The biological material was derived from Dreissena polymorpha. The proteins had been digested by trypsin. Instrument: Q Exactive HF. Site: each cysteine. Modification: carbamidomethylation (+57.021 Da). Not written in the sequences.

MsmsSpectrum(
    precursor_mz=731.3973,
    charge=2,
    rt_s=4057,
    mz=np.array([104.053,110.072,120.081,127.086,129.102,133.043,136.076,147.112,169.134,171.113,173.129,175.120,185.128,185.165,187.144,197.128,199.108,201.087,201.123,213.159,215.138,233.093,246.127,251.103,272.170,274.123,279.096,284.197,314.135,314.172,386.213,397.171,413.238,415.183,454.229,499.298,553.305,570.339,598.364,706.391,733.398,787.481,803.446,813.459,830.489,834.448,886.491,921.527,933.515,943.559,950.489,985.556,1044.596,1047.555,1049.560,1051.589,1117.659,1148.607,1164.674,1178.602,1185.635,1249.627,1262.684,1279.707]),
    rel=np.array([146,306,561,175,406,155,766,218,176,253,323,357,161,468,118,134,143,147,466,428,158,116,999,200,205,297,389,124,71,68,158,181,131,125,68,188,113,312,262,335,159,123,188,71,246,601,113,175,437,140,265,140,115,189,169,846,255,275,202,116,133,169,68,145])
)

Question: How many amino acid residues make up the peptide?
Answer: 13 residues long.

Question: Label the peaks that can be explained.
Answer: 147.112 [y(1) +K]; 803.446 [y(7)]; 950.489 [y(8) +M(+15.99)]; 1049.560 [y(9) +V]; 1178.602 [y(10) +E]; 1249.627 [y(11) +A]; 213.159 [b(2) +VL]; 284.197 [b(3) +A]; 413.238 [b(4) +E]; 129.102 [y(1)-H2O]; 886.491 [y(8)-CH4SO]; 985.556 [y(9)-CH4SO]; 1185.635 [y(11)-CH4SO]; 185.165 [a(2)]; 104.053 [Imm-M]

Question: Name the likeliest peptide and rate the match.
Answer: VLAEVM(+15.99)SDVELLK (0.99)
Likely interfering peptide: SILTNVTYPNLAR (2+, m/z 731.41): 175.120 [y(1)]; 201.123 [b(2)]; 570.339 [y(5)]; 733.398 [y(6)]; 834.448 [y(7)]; 933.515 [y(8)]; 1047.555 [y(9)]; 1148.607 [y(10)]